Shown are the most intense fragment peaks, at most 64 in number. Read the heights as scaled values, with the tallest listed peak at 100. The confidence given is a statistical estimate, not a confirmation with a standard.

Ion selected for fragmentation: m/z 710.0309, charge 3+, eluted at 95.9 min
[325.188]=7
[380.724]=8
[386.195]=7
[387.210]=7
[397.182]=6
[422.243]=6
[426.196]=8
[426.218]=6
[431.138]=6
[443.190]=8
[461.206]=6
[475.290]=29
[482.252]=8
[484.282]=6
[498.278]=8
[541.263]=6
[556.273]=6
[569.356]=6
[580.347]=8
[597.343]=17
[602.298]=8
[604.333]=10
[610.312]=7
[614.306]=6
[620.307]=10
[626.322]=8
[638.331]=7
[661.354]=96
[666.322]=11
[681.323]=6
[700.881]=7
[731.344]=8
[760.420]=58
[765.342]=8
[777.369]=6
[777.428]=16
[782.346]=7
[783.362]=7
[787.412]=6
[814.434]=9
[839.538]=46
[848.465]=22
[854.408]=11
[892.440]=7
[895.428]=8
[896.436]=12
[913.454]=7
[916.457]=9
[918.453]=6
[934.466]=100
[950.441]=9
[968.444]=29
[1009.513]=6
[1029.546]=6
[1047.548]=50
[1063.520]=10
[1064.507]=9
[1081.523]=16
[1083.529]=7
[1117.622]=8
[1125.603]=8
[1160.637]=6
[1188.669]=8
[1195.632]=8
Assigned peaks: {"934.466": "y9", "661.354": "y7", "760.420": "y8", "1047.548": "y10", "475.290": "y5", "968.444": "b9", "1081.523": "b10", "854.408": "b8", "620.307": "b6", "1063.520": "b10-H2O", "604.333": "y6", "950.441": "b9-H2O", "1064.507": "b10-NH3", "916.457": "y9-H2O", "602.298": "b6-H2O", "387.210": "internal LC[Propionamide]V", "1029.546": "y10-H2O", "1160.637": "y11"}
Interpretation: SVTQGFSFNILC[Propionamide]VGETGIGK
Assignment confidence: 0.90
Formula: C94H150N24O30S
Calculated monoisotopic mass: 2127.0670 Da
Error: +1.8 ppm
Backbone bonds with an ion: 9 of 19
Protein match: Septin-8 (SEPTIN8, Q92599)
Protein positions: 38-57

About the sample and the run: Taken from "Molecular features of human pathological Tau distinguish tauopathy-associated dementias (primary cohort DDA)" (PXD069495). Organism of origin: Homo sapiens. Sample details: material: cerebral cortex; clinical group: Alzheimer disease; extract: sarkosyl-insoluble fraction. Proteolytic enzyme: trypsin. Measurements were performed with timsTOF Pro as the instrument.